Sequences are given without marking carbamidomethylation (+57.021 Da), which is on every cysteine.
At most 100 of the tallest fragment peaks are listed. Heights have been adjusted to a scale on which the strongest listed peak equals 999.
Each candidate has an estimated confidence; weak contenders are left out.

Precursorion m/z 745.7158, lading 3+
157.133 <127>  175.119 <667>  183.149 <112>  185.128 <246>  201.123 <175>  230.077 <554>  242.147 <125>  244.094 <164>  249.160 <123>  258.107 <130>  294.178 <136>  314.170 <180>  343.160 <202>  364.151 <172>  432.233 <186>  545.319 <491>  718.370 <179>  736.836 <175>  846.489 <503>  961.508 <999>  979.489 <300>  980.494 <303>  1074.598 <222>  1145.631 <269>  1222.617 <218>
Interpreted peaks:
a2	157.133
y1	175.119
b2	185.128
int. SL	201.123
int. LGA	242.147
int. DQ	244.094
int. QE	258.107
b3	314.170
int. AEY	364.151
y3	432.233
y4	545.319
b7	718.370
y7	846.489
y8	961.508
y9	1074.598
y10	1145.631
ID: IAEYLGADQEALDTSLLWAR
Certainty: 0.99
PTMs: none
Theoretical neutral mass: 2234.1219 Da
Precursor mass error: +1.6 ppm
Intensity explained: 69%
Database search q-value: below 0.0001
Protein match: TPR repeat-containing protein PA4667 (PA4667, P42810)
Residues: 109-128
Residues the ladder does not order: I1-A2, Y4-A7, D8-E10, T14-L16, W18-A19

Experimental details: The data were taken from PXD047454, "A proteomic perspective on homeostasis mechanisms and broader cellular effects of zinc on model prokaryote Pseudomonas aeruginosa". The sample comes from Pseudomonas aeruginosa PAO1. Sample conditions: material: cells; medium: M9 minimal medium; time: 16 h (mid-log phase). Protease for the digest: trypsin. Instrument = Q Exactive.